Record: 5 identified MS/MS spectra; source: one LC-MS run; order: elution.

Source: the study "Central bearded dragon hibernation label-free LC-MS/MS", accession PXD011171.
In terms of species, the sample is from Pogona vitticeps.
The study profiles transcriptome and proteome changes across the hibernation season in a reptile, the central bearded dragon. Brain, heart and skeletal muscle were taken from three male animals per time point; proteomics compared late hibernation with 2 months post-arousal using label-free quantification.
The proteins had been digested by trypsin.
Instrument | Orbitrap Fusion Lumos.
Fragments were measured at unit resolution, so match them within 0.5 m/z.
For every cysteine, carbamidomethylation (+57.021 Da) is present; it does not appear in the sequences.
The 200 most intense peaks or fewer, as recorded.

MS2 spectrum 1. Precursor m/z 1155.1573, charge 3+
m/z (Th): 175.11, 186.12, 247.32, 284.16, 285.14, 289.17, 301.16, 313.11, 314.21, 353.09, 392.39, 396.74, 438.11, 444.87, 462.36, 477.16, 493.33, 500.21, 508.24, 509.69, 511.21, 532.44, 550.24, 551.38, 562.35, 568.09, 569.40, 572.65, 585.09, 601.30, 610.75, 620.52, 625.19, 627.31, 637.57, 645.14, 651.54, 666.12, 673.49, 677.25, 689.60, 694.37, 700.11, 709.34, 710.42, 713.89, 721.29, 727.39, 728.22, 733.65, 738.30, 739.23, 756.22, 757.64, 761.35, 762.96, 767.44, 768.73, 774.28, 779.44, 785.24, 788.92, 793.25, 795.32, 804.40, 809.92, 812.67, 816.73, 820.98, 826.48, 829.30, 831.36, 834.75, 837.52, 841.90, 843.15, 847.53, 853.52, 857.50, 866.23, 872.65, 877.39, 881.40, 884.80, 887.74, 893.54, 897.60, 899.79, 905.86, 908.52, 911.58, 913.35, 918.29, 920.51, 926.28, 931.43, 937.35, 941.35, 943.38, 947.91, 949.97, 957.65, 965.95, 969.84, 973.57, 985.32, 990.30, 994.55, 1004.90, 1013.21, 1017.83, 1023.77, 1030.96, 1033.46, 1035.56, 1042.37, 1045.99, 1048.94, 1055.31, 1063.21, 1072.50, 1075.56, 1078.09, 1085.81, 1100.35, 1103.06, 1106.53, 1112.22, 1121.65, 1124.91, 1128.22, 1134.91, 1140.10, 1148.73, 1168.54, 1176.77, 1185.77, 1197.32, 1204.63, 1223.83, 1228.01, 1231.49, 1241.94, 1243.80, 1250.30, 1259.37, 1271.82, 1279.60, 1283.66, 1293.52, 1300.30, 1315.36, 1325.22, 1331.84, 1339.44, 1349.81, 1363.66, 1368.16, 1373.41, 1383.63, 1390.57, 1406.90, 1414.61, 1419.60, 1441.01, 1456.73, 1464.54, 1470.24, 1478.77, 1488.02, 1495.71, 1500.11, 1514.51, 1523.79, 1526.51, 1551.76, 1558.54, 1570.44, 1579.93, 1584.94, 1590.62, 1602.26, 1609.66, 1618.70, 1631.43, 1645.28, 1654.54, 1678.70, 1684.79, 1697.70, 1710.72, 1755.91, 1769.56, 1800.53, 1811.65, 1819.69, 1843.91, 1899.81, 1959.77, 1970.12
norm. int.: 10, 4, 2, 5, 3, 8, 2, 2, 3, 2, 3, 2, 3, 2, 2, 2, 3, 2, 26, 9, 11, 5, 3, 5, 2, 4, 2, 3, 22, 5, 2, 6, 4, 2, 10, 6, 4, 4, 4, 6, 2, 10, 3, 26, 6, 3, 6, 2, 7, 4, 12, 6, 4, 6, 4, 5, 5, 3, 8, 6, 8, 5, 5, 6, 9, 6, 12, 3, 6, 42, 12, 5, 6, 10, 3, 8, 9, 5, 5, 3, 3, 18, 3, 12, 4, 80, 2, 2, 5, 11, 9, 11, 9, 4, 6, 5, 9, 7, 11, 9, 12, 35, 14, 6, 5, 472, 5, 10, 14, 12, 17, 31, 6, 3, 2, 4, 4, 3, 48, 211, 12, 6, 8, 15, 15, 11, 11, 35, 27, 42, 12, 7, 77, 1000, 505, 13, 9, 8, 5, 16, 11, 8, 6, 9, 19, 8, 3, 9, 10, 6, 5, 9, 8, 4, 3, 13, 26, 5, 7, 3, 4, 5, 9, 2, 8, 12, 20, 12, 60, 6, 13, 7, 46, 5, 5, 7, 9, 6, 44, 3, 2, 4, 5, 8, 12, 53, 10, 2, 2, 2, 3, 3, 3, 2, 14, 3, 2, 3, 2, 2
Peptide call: (pyro)-QVGQDGCGYFEDRRPSANCDPYAVTEAMMR (confidence 90%)
Theoretical neutral mass: 3462.4486 Da | Residues whose order the peaks leave open: Q1-Q4, D5-D12, P15-D20, P21-V24, T25-E26
Marked peaks:
y4 508.24
y10^2 585.09
y18^3 709.34
b14^2 826.48
y17^2 or y25^3 985.32
y26^3 1023.77
y18^2 1063.21
b20^2 1148.73
y10 1168.54
b24^2 1363.66
b26^2 1478.77
b27^2 1514.51
b28^2 1579.93
b29^2 1645.28

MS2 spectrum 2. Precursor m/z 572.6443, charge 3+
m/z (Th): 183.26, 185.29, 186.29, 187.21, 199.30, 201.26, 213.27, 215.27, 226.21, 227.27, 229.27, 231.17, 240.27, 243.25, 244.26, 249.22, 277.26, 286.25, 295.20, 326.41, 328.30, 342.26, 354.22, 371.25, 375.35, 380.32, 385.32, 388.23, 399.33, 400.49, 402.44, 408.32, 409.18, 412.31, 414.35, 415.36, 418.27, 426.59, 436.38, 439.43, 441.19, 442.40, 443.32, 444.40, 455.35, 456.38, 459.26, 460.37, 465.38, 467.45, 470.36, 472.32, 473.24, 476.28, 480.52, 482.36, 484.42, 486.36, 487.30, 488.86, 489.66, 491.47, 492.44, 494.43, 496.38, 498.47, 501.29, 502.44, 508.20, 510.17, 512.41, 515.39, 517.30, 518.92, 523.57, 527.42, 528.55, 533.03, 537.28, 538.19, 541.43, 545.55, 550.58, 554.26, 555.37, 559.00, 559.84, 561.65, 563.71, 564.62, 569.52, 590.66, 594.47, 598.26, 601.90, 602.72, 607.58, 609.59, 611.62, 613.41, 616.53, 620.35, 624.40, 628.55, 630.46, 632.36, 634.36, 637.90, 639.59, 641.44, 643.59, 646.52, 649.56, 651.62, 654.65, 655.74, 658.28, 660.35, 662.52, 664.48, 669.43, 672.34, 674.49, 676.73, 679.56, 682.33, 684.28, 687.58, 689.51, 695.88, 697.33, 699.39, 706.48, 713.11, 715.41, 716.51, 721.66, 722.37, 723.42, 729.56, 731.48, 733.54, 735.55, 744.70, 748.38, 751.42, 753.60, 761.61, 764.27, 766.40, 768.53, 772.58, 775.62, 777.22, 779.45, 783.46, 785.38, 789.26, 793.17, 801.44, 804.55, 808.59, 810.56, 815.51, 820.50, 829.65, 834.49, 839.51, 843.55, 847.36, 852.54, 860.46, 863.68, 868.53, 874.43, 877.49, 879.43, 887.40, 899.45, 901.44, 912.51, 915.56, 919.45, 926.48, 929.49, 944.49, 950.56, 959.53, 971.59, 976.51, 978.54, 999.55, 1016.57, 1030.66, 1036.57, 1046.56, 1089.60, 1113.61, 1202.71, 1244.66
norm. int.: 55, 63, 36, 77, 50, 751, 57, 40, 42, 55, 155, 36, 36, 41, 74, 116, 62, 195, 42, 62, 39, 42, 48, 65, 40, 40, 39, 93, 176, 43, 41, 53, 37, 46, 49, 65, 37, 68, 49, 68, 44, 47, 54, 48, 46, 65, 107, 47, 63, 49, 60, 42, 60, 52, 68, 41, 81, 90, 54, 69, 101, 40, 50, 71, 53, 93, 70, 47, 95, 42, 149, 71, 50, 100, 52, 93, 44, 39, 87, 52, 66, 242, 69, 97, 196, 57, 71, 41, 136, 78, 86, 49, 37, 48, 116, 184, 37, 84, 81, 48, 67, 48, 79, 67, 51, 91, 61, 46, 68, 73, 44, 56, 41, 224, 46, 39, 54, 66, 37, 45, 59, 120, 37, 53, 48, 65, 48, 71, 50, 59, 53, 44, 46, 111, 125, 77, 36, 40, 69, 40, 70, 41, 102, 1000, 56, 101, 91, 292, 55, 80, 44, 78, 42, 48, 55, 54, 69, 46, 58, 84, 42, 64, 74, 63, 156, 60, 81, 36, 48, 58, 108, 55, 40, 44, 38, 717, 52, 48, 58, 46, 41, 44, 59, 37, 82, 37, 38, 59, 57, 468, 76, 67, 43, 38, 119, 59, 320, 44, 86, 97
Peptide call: DIGEVILVGGMTRMPK (confidence 99%)
Theoretical neutral mass: 1714.9110 Da | Residues whose order the peaks leave open: G10-M11, T12-R13, P15-K16
Marked peaks:
a2 201.26
b2 229.27
y2 244.26
b3 286.25
y3 375.35
a5 486.36
y10^2 545.55
y11^2 601.90
y5 632.36
y12^2 651.62
y14-18^2 735.55
y14^2 744.70
y15^2 801.44
y7 820.50
b8 839.51
y8 877.49
y9 976.51
y10 1089.60
y11 1202.71

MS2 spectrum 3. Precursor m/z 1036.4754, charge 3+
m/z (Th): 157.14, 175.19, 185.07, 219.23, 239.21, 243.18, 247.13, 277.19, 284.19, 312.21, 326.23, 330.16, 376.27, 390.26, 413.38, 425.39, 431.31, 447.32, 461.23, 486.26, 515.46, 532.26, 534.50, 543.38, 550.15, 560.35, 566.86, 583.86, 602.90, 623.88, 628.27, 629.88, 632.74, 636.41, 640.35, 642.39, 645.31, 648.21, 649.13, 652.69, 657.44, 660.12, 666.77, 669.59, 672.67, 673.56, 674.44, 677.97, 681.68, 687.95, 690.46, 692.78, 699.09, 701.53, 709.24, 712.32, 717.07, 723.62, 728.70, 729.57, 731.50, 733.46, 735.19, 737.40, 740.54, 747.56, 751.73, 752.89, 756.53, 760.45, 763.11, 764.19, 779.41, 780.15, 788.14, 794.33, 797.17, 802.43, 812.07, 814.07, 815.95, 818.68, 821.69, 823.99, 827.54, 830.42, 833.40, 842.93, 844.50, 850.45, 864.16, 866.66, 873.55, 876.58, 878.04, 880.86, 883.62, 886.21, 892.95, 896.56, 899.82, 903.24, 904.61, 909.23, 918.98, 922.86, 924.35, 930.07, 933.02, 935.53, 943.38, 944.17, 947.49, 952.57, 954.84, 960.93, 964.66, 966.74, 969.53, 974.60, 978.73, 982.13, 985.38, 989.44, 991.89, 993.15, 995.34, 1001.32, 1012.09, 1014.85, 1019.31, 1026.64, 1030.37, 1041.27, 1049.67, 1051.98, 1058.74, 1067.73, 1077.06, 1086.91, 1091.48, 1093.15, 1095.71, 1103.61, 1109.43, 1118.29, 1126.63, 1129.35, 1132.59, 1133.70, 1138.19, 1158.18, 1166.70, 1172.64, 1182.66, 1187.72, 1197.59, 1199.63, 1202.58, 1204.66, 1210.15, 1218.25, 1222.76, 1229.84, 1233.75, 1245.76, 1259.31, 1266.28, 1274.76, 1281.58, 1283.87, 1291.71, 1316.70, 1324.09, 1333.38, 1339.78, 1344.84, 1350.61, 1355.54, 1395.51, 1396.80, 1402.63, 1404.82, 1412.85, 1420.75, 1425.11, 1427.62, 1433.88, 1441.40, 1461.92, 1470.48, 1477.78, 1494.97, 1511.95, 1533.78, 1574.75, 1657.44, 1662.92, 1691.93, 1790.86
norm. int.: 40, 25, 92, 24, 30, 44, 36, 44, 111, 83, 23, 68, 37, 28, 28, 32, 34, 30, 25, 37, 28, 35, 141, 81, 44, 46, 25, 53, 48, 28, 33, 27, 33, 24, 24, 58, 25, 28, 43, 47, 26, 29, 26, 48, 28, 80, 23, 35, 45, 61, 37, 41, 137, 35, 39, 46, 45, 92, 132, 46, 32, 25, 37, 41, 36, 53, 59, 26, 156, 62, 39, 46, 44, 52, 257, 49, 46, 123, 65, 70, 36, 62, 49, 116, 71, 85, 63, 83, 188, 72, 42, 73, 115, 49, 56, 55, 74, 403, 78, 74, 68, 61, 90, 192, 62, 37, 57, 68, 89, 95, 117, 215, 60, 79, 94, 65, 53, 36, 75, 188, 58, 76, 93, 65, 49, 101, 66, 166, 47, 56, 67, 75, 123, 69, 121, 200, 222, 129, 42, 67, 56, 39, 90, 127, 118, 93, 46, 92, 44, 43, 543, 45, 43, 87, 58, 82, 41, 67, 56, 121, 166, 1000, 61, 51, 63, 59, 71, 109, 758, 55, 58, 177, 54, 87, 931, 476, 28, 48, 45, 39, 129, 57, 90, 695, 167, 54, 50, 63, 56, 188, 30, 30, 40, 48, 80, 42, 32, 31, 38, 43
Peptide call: ALVFELCCNDDSGDDTEVPYVRYTIR (confidence 99%)
Theoretical neutral mass: 3106.4012 Da | Residues whose order the peaks leave open: A1-L2, C8-N9, S12-D14, T16-E17, P19-I25
Marked peaks:
y1 175.19
b2 185.07
b3 284.19
b4 431.31
b5 560.35
b6 673.56
b6 13C 674.44
y11^2 699.09
y12^2 756.53
y15^2 886.21
y16^2 943.38
y17^2 1001.32
y8 1067.73
y19^2 1138.19
y9 1166.70
b10-18 1204.66
y20^2 1218.25
y21^2 1274.76
y11 1396.80
y23^2 1412.85

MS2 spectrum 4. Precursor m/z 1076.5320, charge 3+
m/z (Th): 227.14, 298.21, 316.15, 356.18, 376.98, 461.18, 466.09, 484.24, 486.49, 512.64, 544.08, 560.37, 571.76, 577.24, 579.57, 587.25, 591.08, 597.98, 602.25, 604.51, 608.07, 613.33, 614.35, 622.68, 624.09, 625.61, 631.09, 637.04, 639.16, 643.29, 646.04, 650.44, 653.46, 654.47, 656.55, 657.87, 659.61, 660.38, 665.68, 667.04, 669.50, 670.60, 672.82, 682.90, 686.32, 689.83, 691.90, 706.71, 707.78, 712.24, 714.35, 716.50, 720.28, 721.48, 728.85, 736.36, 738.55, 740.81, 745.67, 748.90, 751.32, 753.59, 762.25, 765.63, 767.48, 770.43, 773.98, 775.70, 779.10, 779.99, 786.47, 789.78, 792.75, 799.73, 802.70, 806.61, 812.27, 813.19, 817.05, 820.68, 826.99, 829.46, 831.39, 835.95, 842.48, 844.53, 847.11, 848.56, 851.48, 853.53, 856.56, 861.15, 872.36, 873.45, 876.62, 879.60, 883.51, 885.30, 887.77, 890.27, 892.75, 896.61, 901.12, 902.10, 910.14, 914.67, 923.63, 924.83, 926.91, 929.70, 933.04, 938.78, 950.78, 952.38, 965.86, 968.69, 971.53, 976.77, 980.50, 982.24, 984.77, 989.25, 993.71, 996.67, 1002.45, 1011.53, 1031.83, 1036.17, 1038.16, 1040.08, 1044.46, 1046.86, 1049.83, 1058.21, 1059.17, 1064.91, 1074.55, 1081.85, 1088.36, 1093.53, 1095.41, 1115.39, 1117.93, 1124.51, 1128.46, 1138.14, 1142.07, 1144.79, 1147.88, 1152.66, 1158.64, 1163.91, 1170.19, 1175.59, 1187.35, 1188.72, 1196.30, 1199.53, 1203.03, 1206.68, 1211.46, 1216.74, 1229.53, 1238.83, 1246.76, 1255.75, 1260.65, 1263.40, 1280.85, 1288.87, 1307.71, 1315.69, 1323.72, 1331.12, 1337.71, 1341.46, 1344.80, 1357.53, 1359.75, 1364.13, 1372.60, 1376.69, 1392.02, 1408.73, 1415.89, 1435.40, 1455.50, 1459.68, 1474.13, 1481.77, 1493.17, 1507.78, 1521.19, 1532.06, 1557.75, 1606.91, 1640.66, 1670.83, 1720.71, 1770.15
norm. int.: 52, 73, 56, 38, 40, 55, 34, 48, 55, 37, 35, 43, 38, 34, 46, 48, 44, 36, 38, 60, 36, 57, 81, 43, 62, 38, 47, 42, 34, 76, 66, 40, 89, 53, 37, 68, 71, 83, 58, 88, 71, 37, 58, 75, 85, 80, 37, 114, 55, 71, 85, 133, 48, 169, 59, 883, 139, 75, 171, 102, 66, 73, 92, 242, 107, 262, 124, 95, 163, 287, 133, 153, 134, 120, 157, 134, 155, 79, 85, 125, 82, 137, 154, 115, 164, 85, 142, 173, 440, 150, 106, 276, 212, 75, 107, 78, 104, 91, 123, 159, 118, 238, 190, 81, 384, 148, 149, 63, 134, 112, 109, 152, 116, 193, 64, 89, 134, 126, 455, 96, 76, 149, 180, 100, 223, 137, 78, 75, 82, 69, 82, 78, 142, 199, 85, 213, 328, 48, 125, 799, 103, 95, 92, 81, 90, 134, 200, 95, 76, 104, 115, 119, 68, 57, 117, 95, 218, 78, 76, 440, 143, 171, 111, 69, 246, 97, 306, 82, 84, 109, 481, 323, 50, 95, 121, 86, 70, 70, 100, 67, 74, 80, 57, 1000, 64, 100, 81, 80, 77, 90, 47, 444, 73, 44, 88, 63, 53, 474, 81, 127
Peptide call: DSDSVRGGGKDWPTVYVTTILEDPYVMAR (confidence 99%)
Theoretical neutral mass: 3226.5605 Da | Residues whose order the peaks leave open: D1-R6, K10-W12, P13-V15, P24-Y25, V26-R29
Marked peaks:
b6-17 643.29
b6 660.38
y6 736.36
b9 831.39
y14^2 835.95
y7 851.48
b16^2 861.15
b17^2 910.14
y8 980.50
y17^2 984.77
b19^2 1011.53
y9 1093.53
b21^2 1124.51
y10 1206.68
b23^2 1246.76
b12 1260.65
y11 1307.71
b25^2 1376.69
y12 1408.73
y13 1507.78
b15 1557.75
y14 1670.83

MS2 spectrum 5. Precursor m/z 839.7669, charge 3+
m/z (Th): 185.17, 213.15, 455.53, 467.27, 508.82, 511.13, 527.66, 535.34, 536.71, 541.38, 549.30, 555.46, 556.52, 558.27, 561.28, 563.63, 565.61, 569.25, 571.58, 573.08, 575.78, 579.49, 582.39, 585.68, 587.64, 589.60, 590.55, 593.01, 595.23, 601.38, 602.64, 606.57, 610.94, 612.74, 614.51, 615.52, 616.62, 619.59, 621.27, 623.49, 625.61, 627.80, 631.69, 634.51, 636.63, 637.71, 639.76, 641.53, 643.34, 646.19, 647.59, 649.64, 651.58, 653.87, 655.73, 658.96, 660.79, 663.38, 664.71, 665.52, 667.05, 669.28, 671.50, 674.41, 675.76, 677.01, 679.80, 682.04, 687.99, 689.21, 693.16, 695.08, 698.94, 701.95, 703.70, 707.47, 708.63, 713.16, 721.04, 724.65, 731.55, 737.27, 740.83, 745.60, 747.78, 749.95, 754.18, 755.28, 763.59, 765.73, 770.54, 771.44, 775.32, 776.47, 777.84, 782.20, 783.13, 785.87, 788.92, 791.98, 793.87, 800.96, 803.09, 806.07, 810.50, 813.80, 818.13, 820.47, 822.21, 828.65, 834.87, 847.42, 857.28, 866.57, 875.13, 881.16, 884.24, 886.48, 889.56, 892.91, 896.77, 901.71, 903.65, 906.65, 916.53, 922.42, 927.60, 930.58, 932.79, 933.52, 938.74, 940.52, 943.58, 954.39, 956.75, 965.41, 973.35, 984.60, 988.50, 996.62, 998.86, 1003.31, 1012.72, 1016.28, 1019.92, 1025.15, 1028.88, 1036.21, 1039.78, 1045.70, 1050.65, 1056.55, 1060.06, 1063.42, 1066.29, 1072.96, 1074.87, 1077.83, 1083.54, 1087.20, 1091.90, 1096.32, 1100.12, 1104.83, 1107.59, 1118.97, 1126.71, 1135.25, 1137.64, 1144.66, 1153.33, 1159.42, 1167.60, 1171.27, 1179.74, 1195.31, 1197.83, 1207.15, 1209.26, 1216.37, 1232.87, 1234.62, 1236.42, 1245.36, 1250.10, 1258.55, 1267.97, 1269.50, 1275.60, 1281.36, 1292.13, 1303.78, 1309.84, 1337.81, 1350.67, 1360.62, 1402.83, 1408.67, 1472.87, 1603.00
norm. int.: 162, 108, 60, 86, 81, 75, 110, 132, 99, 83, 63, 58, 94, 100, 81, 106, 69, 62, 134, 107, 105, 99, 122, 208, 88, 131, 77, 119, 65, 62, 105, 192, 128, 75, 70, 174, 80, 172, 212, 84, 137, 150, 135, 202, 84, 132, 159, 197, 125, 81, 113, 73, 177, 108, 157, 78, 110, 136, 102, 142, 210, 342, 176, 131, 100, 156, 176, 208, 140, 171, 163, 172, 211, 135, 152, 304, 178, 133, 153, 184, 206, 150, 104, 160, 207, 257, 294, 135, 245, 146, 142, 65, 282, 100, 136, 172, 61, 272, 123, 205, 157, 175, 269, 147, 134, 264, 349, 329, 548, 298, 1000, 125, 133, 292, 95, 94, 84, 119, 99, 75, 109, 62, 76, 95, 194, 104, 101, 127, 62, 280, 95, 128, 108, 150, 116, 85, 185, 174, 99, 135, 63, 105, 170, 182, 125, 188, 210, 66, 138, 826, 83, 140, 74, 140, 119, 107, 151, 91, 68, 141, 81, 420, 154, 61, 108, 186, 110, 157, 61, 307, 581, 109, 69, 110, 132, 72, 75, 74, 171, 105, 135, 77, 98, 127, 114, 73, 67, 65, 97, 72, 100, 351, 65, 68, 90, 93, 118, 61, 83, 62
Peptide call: VLNTGSDVEEAVADALLLGDMRTK (confidence 99%)
Theoretical neutral mass: 2516.2792 Da | Residues whose order the peaks leave open: V1-L2, G5-V8, E10-A11, D14-L16, G19-D20, M21-K24
Marked peaks:
a2 185.17
b2 213.15
b5-18 or y8^2 467.27
y4 535.34
b6-17 555.46
b7-18 669.28
y13^2 701.95
y6 707.47
y6 13C 708.63
y7 820.47
y16^2 866.57
y8 933.52
y20^2 1045.70
y21^2 1096.32
y22^2 1153.33
y11 1232.87
y12 1303.78
y13 1402.83
y15 1603.00